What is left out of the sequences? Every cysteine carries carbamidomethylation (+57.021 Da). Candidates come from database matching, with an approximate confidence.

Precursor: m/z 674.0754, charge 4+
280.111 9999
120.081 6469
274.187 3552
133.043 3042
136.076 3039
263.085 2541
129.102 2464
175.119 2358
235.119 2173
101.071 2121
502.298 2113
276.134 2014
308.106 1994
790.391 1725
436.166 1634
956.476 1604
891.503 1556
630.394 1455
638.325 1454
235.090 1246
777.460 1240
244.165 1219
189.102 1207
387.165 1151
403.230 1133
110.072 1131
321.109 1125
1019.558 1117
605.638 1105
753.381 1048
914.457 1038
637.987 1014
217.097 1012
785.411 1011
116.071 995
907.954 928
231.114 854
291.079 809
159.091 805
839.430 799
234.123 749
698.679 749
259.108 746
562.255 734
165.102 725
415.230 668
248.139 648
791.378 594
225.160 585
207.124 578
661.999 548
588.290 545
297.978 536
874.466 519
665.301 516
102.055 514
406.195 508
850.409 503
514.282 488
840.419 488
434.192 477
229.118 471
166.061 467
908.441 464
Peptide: CFQFQAPHVESDEVQNFKVEVR 0.99
Modifications: only the fixed ones
Molecular formula: C119H177N33O37S
Calculated monoisotopic mass: 2692.2704 Da
Mass error: +0.8 ppm
Share of listed intensity explained: 63%
Cleavages seen: 13 of 21
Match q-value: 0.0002
Neutral mass: 2692.272 Da
Fragment matches: a2 at 280.111; immonium F at 120.081; y2 at 274.187; a1 at 133.043; y1 at 175.119; internal-PH at 235.119; immonium Q at 101.071; y4 at 502.298; internal-FQ at 276.134; b2 at 308.106; b3 at 436.166; y16++ at 956.476; y7 at 891.503; y5 at 630.394; y16+++ M+1 at 638.325; y6 at 777.460; y3 at 403.230; immonium H at 110.072; y8 at 1019.558; y15+++ at 605.638; y19+++ at 753.381; y16+++ at 637.987; y15++ at 907.954; y14++ at 839.430; internal-FQ-CO at 248.139; internal-PH-CO at 207.124; y7-NH3 at 874.466; immonium E at 102.055; internal-VE at 229.118

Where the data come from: Organism of origin: Salmo salar. Naive Atlantic salmon were challenged with the amoeba Paramoeba perurans, the cause of amoebic gill disease, and gill and serum were sampled from unchallenged controls and at 2, 3, 4, 7, 9, 11 and 14 days post-inoculation (four fish per timepoint). Label-free proteomics compared each timepoint with naive controls to characterise the early host immune response. This deposit holds serum runs only. Conditions of this sample: material: blood serum. Enzyme: trypsin. Acquired on Q Exactive with HCD.